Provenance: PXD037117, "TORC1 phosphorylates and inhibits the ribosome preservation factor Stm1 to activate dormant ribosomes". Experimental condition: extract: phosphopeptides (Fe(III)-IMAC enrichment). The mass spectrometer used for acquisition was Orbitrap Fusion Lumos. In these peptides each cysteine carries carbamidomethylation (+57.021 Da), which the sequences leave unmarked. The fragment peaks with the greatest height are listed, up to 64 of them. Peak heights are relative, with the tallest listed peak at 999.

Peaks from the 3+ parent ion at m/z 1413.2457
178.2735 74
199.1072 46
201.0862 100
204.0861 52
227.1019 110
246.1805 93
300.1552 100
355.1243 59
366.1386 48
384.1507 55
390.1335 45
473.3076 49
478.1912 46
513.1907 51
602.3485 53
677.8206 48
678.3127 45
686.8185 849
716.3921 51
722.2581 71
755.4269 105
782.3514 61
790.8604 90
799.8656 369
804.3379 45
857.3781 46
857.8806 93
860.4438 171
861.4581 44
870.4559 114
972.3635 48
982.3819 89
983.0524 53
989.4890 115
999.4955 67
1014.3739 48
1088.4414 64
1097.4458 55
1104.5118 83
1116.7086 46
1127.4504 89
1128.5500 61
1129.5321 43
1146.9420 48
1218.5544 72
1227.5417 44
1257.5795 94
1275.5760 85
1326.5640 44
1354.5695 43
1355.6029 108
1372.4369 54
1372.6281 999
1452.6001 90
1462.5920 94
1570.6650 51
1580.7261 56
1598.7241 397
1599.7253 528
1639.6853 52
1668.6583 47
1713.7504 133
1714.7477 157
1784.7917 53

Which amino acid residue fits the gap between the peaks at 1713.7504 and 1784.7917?
Spacing 71.0413 -> alanine (A), residue mass 71.0371.

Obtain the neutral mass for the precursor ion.
The m/z less the proton mass (1.00728), all multiplied by 3, is 4236.715 Da.

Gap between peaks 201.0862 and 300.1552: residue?
With a residue mass of 99.0684, valine (V) matches the gap of 99.0690.

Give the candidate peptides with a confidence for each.
AEVVDKLDEEES[+79.9663]EDSYEQDYADPEPGNDEGSNENIVK
Assignment confidence: 0.85
Alternative assignments: AEVVDKLDEEESEDS[+79.9663]YEQDYADPEPGNDEGSNENIVK (confidence 0.15)
Positional isomers that this scan does not fully resolve.

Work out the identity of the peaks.
199.1072 -> internal PE-CO, 201.0862 -> b2, 227.1019 -> internal PE, 246.1805 -> y2, 300.1552 -> b3, 384.1507 -> internal PGND, 473.3076 -> y4, 478.1912 -> internal QDYA, 513.1907 -> internal PGNDE, 602.3485 -> y5, 686.8185 -> y13^2, 716.3921 -> y6, 755.4269 -> b7, 790.8604 -> y15-H2O^2, 799.8656 -> y15^2, 857.3781 -> y16^2, 857.8806 -> y16^2 isotope, 860.4438 -> y8, 861.4581 -> y8 isotope, 870.4559 -> b8, 989.4890 -> y9, 999.4955 -> b9, 1104.5118 -> y10, 1218.5544 -> y11, 1257.5795 -> b11, 1275.5760 -> y12, 1355.6029 -> y13-NH3, 1372.6281 -> y13, 1570.6650 -> b14-H3PO4, 1580.7261 -> y15-H2O, 1598.7241 -> y15, 1599.7253 -> y15 isotope, 1668.6583 -> b14, 1713.7504 -> y16, 1714.7477 -> y16 isotope, 1784.7917 -> y17

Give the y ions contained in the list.
y2, y4, y5, y6, y8, y9, y10, y11, y12, y13, y15, y16 and y17.

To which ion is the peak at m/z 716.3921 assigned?
The m/z 716.3921 peak is y6, meaning the last 6 residues (NENIVK), charge 1+.